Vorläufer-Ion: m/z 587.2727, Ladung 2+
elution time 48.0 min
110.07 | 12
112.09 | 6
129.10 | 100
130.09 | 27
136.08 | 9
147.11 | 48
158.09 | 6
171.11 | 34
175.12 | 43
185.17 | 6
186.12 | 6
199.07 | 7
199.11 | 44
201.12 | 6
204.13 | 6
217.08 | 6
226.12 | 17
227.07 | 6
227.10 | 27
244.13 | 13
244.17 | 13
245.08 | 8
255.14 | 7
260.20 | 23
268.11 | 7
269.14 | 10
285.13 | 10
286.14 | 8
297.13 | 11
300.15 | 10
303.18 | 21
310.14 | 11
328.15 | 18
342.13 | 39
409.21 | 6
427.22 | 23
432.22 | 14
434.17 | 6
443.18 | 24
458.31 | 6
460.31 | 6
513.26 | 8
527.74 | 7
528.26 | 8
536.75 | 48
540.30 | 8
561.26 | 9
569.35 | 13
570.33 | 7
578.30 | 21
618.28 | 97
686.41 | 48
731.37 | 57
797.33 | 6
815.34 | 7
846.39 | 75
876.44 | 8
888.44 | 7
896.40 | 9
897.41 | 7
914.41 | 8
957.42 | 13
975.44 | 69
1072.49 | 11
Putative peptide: TPEDIGEEQR
Confidence: 0.99
Theoretical neutral mass: 1172.5309 Da | Precursor mass error: -0.1 ppm | Share of listed intensity explained: 55% | Source protein: Pleckstrin homology-like domain family B member 2 (Phldb2, Q8K1N2) | Residues: 570-579 | Neutral mass: 1172.531 Da | Order not fixed by the main ion series: none
Labelled peaks:
y5+ 618.28
y7+ 846.39
y8+ 975.44
y6+ 731.37
y9++ 536.75
b2+ 199.11
y1+ 175.12
int. PED 342.13
a2+ 171.11
int. PE 227.10
b4+ 443.18
y2+ 303.18
b3+ 328.15
y3+ 432.22
y8-H2O+ 957.42
y9+ 1072.49
b3-H2O+ 310.14
a3+ 300.15
y4+ 561.26
int. DIG 286.14
y9-H2O++ 527.74
y1-NH3+ 158.09
imm. R-NH3 112.09
Looks chimeric with: EDDKPETVIK/2 at m/z 587.30, with y1+ 147.11, b2+ 245.08, y2+ 260.20, y4+ 460.31, y6+ 686.41, b7+ 815.34, b8+ 914.41

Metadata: Source species: Mus musculus. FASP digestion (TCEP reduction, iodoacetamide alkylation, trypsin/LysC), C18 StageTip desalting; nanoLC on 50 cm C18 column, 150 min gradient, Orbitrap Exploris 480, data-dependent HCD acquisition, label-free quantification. Digestion of the proteins employed trypsin. The instrument was Orbitrap Exploris 480, and the fragmentation method was HCD.